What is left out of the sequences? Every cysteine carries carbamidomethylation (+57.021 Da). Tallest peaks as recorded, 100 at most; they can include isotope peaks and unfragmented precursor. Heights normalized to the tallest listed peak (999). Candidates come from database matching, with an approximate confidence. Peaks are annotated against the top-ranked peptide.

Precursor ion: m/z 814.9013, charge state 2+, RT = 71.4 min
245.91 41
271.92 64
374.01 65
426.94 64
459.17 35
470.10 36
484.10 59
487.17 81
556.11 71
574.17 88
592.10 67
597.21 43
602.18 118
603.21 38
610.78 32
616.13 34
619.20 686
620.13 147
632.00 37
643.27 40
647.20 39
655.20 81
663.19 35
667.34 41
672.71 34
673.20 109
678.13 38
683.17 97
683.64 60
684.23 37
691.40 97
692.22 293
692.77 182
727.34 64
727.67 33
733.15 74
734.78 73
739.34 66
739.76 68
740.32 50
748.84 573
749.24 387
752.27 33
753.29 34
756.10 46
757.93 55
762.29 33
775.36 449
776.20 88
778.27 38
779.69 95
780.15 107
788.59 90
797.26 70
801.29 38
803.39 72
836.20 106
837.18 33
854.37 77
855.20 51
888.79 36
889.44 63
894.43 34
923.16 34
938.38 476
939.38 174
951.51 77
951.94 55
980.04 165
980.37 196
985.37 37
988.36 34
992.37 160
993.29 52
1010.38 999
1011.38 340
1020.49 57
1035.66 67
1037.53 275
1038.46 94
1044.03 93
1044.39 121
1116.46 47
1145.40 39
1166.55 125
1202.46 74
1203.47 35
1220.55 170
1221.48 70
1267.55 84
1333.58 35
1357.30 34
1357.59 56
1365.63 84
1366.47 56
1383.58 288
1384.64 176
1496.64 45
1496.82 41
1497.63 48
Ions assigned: 619.20 (y5); 775.36 (y6); 938.38 (y7); 1037.53 (y8); 1166.55 (y9); 1267.55 (y10); 592.10 (b5); 854.37 (b7); 1010.38 (b8); 1220.55 (b10); 1383.58 (b11); 692.22 (b11++); 1496.64 (b12); 748.84 (b12++); 1020.49 (y8-NH3); 574.17 (b5-H2O); 673.20 (b6-H2O); 836.20 (b7-H2O); 992.37 (b8-H2O); 1202.46 (b10-H2O); 1365.63 (b11-H2O); 663.19 (a6); 620.13 (y5 M+1); 776.20 (y6 M+1); 837.18 (b7-H2O M+1); 855.20 (b7 M+1); 939.38 (y7 M+1); 1011.38 (b8 M+1); 1038.46 (y8 M+1); 1221.48 (b10 M+1); 1384.64 (b11 M+1)
Peptide call: ETMTEVYRPLYLN, very high
Modifications: none; Precursor error: -2.2 ppm; Share of listed intensity explained: 59%; Backbone bonds with an ion: 9 of 12; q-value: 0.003; Precursor neutral mass: 1627.788 Da; Specificity: one end was not made by the enzyme

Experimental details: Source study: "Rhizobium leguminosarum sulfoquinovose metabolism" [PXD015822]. The sample originates from Rhizobium cf. leguminosarum. Recorded for this sample: material: whole cell lysate; treatment: sulfoquinovose. Proteins were proteolysed with trypsin. MS instrument: LTQ Orbitrap Elite | fragmentation: CID. Fragment m/z values are accurate only to about 0.5.